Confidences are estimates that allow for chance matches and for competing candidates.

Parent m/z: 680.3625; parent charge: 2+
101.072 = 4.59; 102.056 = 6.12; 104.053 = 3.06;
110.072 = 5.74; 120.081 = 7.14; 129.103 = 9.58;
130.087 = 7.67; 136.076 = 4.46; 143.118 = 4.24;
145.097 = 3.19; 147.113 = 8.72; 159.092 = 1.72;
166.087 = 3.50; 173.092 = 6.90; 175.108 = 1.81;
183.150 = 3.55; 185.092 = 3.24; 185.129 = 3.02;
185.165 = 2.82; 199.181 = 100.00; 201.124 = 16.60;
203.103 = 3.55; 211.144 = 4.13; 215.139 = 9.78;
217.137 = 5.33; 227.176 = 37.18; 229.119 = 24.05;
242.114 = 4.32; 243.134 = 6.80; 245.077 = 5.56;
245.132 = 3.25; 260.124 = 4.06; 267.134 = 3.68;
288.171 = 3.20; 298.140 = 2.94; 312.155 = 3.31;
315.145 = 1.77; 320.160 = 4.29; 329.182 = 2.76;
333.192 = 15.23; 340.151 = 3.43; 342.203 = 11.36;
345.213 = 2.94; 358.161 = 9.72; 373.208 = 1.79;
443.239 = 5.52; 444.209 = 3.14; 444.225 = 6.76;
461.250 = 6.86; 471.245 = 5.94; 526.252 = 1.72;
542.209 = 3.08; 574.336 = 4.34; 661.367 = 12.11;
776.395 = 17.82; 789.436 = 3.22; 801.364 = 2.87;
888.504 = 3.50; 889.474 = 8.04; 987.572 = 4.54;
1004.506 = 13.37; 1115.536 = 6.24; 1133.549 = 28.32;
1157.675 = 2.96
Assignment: LLEDIDSLQWK (99%)
PTMs: none
Formula: C62H98N14O20
Error: +1.7 ppm
Backbone bonds with an ion: 9 of 10
Specificity: one end was not made by the enzyme
Order not fixed by the main ion series: none
Marked peaks: 101.072: imm. Q, 102.056: imm. E, 129.103: y1-H2O, 130.087: y1-NH3, 147.113: y1, 159.092: imm. W, 199.181: a2, 201.124: int(SL), 215.139: int(LE-CO), 227.176: b2, 229.119: int(DI), 243.134: int(LE), 245.077: int(ED), 315.145: int(QW), 329.182: int(SLQ), 333.192: y2, 340.151: int(LED-H2O), 358.161: int(LED), 443.239: y3-H2O, 444.209: int(DSLQ), 444.225: y3-NH3, 461.250: y3, 471.245: b4, 574.336: y4, 661.367: y5, 776.395: y6, 889.474: y7, 1004.506: y8, 1115.536: y9-H2O, 1133.549: y9

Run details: Peptides were produced with trypsin as the protease. Run on Q Exactive.